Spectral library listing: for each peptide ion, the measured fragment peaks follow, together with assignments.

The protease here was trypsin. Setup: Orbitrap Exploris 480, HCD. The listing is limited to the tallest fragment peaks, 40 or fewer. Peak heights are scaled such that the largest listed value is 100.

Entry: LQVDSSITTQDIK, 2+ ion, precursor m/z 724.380
120.080 29
129.065 51
129.102 41 y1-H2O
131.117 56
147.112 25 y1
157.096 21
175.118 37
181.096 13
185.091 27
197.127 14
209.090 15
225.122 24 b2-NH3
242.148 100 b2
244.074 12
260.196 12 y2
268.127 28
272.067 13
282.107 17
286.138 22
300.118 21
429.157 18
446.186 13 internal TTQD
503.279 14 y4
573.786 26
574.271 22
604.321 17 y5
660.351 20
661.302 22
705.375 30 y6
732.340 26
815.376 18
905.497 19 y8
962.443 30
992.525 26 y9
1026.442 18
1049.531 81
1107.547 38 y10
1118.529 12
1206.613 55 y11
1246.589 11
Chance of being right: 0.99

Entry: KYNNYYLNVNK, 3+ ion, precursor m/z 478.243
110.071 5
119.048 4
120.080 8
129.101 22 y1-H2O
130.086 5 y1-NH3
136.075 100 Imm-Y
147.112 8 y1
157.132 4
175.118 7
185.091 4
186.122 8 internal NV-CO
200.138 5 internal LN-CO
204.134 4
213.086 7
214.117 5 internal NV
226.118 4
228.133 7 internal LN
231.095 4
244.128 4 y2-NH3
244.164 9
261.154 14 y2
313.696 11
360.223 5 y3
383.226 4
391.195 4 internal YLN
392.151 4
458.197 4
474.264 11 y4
487.756 5
503.222 12 b4-NH3
520.249 8 b4
529.329 4
545.273 4
587.348 13 y5
602.780 5
626.384 20
666.284 7 b5-NH3
683.310 7 b5
743.440 5
750.410 4 y6
Chance of being right: 0.99